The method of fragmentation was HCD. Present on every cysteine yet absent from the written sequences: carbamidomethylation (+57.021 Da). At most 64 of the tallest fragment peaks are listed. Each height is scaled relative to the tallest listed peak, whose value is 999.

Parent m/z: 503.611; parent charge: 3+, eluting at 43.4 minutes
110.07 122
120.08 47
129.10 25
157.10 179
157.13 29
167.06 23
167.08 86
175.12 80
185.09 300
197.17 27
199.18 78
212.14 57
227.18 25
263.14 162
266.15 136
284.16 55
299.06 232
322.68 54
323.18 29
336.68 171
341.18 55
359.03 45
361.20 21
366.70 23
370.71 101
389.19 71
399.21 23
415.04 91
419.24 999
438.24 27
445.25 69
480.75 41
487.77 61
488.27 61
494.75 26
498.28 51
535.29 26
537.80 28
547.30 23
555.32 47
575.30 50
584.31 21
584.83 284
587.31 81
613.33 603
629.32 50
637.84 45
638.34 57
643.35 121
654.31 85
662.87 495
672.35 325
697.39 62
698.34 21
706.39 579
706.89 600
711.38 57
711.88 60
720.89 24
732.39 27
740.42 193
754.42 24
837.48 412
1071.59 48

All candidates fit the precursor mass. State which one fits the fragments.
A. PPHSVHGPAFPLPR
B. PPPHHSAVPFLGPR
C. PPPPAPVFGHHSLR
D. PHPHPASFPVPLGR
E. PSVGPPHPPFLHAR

E

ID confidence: almost certain, 99%
Annotation: 110.07: Imm-H, 120.08: Imm-F, 157.10: a2, 167.08: b2-H2O, 175.12: y1, 185.09: b2, 266.15: b3-H2O, 284.16: b3, 336.68: b7 2+, 341.18: b4, 370.71: y6 2+, 389.19: int(GPPH), 419.24: y7 2+, 438.24: b5, 487.77: y8 2+, 535.29: b6, 584.83: y10 2+, 613.33: y11 2+, 662.87: y12 2+, 672.35: b7, 697.39: y13-H2O 2+, 706.39: y13 2+, 706.89: y13 2+ iso1, 740.42: y6, 837.48: y7, 1071.59: y9